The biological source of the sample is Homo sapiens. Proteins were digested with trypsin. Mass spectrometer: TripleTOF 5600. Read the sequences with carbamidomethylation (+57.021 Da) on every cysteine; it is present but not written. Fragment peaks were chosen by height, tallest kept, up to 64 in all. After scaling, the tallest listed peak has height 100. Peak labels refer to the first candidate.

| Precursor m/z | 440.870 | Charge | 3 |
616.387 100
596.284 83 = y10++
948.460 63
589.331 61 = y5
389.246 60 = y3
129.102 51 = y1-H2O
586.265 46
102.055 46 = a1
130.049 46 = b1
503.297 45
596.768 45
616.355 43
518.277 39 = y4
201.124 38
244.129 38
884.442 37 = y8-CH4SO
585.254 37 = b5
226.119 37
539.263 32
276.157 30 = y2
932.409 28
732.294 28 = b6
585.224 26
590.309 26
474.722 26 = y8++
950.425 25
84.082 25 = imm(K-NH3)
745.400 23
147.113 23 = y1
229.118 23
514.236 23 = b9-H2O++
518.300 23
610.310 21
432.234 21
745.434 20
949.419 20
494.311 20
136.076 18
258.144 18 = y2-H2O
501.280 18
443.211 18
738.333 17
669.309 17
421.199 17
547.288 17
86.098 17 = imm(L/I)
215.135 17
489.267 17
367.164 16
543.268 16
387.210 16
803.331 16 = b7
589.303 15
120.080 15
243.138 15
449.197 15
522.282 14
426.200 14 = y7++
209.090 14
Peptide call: [+42.0106]-SDKPDM[+15.9949]AEIEK
Estimated probability: 99%
Theoretical neutral mass: 1319.5915 Da; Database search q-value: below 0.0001; Source protein: Thymosin beta-4 (TMSB4X, P62328); Residues: 2-12; Order taken from the database: D2-K3